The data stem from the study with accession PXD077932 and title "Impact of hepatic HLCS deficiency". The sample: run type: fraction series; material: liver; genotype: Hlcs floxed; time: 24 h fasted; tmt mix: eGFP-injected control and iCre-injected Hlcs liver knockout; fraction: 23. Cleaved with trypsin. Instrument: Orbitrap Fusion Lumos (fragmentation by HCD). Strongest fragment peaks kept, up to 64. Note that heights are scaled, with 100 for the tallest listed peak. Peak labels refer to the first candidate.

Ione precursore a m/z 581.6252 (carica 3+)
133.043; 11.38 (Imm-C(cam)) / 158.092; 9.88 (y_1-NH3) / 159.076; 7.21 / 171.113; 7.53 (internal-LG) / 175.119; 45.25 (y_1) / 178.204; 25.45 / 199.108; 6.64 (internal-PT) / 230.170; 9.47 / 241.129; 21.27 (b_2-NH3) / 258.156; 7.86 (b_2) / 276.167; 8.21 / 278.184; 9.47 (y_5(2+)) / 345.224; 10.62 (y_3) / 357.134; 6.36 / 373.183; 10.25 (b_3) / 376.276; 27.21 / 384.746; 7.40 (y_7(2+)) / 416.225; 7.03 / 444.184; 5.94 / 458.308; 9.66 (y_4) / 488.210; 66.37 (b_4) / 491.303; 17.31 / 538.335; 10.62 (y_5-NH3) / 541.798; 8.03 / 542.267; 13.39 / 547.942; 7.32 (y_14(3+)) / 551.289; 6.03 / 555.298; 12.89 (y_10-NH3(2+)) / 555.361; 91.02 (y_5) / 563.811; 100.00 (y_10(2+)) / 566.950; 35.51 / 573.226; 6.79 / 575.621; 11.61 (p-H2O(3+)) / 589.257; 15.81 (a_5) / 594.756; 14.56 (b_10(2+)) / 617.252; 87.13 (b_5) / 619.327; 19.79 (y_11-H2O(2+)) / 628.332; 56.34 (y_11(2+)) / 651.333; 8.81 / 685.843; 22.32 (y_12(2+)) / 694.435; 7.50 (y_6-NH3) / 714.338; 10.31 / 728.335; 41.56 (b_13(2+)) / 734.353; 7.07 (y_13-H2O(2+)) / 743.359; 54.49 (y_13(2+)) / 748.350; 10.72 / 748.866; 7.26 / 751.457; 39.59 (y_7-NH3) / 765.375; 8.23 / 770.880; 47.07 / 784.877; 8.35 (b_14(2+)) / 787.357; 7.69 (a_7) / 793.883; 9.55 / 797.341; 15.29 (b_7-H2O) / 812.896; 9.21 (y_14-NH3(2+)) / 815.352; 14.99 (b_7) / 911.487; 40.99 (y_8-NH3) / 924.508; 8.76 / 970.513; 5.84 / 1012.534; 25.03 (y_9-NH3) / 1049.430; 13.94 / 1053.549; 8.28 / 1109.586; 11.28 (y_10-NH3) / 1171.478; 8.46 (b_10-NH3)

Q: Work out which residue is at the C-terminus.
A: The residue is arginine (R).

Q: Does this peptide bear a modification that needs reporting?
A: Yes. On the peptide: carbamidomethylation on C8.

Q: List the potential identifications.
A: TRDDEPTC(+57.02)GRPLGIR (0.99)